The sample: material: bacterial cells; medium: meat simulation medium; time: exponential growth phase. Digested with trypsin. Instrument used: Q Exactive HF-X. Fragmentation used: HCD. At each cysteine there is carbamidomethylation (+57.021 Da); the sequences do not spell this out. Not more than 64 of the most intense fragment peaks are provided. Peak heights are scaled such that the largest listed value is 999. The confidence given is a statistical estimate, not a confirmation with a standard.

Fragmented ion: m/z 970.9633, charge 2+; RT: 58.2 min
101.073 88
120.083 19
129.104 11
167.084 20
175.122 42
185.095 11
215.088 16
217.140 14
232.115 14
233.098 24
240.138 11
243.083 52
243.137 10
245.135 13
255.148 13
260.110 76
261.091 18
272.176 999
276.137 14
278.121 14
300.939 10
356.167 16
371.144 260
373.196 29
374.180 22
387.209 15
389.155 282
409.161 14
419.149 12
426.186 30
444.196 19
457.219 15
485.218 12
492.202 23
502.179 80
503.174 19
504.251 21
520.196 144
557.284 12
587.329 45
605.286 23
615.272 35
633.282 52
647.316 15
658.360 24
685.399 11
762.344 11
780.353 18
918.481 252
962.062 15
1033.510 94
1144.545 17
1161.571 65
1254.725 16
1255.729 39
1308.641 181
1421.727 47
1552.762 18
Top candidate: EMQMIFQDPYASLDPR
Conf.: 0.99
Could also be: -
Molecular formula: C85H129N21O27S2 | Calculated monoisotopic mass: 1939.8808 Da | Error: +16.1 ppm | Cleavages seen: 11 of 15 | Source protein: ABC transporter ATP-binding protein (oppF, A0A1D2KE04) | Taxon: Brochothrix thermosphacta | Observed mass: 1939.912 Da
Peaks accounted for:
immonium Q: 101.073
immonium F: 120.083
y1: 175.122
int(MI-28): 217.140
int(MQ-28): 232.115
a2: 233.098
b2-18: 243.083
int(MI): 245.135
y2-17: 255.148
int(MQ): 260.110
b2: 261.091
y2: 272.176
int(FQ): 276.137
b3-18: 371.144
int(QMI): 373.196
b3: 389.155
a4: 492.202
b4-17: 503.174
int(IFQD): 504.251
b4: 520.196
y5: 587.329
a5: 605.286
b5-18: 615.272
b5: 633.282
int(PYASLD): 647.316
y6: 658.360
b6-18: 762.344
b6: 780.353
y8: 918.481
y9: 1033.510
y10-17: 1144.545
y10: 1161.571
y11: 1308.641
y12: 1421.727
y13: 1552.762